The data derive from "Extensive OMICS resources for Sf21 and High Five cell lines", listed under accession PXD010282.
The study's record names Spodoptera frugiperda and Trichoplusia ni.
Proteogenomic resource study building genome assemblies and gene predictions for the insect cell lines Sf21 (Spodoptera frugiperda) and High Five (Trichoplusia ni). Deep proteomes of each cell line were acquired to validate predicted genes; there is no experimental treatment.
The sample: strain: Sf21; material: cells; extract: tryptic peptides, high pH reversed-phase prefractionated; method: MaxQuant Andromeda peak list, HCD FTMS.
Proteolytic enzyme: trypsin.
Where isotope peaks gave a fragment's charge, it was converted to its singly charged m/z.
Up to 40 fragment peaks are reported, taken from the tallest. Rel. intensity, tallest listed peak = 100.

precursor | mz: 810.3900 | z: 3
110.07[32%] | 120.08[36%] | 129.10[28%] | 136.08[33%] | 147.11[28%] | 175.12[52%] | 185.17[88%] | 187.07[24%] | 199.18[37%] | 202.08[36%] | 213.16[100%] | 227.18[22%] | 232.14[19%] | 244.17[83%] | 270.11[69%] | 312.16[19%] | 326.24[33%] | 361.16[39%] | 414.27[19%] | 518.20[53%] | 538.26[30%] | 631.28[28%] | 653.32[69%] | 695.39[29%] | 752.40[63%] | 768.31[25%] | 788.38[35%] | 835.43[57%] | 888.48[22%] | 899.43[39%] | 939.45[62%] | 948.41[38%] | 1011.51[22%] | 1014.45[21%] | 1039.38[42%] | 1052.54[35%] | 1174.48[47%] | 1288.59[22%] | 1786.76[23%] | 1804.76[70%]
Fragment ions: y(1) (147.11), y(2) (244.17), y(4) (414.27), y(8) (788.38), y(9) (948.41), b(6) (695.39), b(8) (939.45), b(9) (1052.54), y(1)-H2O (129.10)
Best hit: DRPNLVDELNTTLC[+57.0215]GSDDGLPK
Match confidence: 90%
Calculated mass: 2428.1540 Da; Matched intensity: 22%; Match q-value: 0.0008; Measured neutral mass: 2428.148 Da